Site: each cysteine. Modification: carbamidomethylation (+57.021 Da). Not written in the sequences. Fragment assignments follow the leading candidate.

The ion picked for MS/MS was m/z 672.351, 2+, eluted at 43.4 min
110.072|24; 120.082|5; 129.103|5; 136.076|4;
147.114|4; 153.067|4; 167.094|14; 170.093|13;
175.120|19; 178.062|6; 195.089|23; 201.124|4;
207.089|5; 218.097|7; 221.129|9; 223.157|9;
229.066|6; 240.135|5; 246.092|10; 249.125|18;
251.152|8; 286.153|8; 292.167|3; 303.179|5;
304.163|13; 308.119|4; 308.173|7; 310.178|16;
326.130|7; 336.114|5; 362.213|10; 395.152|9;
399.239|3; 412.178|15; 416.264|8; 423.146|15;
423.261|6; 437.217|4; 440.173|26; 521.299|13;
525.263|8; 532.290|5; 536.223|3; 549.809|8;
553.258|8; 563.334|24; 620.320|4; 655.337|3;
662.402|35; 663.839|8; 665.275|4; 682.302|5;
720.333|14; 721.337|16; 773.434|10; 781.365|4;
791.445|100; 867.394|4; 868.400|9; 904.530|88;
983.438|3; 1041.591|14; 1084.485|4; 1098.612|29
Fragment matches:
110.072 Imm-H
120.082 Imm-F
167.094 GH-CO internal
175.120 y1
195.089 GH internal
218.097 a2
223.157 HI-CO internal
229.066 b2-NH3
246.092 b2
251.152 HI internal
286.153 y2-NH3
303.179 y2
308.173 GHI internal
326.130 MGH internal
399.239 y3-NH3
412.178 a4
416.264 y3
423.146 b4-NH3
437.217 GHIE internal
440.173 b4
521.299 y8++
525.263 a5
549.809 y9++
553.258 b5
563.334 y4
662.402 y5
663.839 parent-NH3++
665.275 b6-NH3
682.302 b6
773.434 y6-H2O
781.365 b7
791.445 y6
904.530 y7
1041.591 y8
1098.612 y9
Candidates, best first:
* NMGHIEVFLQR - confident, 99%
Mods: none; Monoisotopic mass: 1342.6816 Da; Intensity explained: 74%; Protein's organism: Homo sapiens; Precursor neutral mass: 1342.687 Da; Order not shown by the fragments: N1-M2

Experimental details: This sample is of Homo sapiens origin. The fragments were produced by HCD.